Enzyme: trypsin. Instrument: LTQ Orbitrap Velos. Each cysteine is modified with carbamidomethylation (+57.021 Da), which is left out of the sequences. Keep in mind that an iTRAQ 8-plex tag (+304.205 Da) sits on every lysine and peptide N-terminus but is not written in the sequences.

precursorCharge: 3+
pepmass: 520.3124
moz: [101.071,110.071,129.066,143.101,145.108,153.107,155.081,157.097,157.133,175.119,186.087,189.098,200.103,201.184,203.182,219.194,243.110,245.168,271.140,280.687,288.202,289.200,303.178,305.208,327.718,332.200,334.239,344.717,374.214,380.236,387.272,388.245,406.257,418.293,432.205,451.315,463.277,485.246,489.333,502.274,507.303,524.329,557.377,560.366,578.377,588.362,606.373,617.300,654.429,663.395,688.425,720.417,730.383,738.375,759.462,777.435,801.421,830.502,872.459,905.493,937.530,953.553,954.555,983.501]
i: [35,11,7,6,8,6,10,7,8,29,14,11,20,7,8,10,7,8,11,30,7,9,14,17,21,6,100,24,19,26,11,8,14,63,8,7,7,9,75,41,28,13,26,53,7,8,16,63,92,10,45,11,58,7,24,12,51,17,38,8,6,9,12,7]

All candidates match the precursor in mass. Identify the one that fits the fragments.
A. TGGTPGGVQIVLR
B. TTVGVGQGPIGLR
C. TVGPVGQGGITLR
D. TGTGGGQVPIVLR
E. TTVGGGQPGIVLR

E
Ion types: b and y; matched: 5 for A, 7 for B, 3 for C, 5 for D and 14 for E.

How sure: 99%
Assignments: 175.119: y1, 288.202: y2, 387.272: y3, 557.377: y5, 654.429: y6, 327.718: y6^2, 953.553: y10, 406.257: b1, 507.303: b2, 606.373: b3, 663.395: b4, 720.417: b5, 777.435: b6, 905.493: b7, 588.362: b3-H2O, 578.377: a3, 243.110: int(GGQ), 271.140: int(VGGG), 101.071: imm Q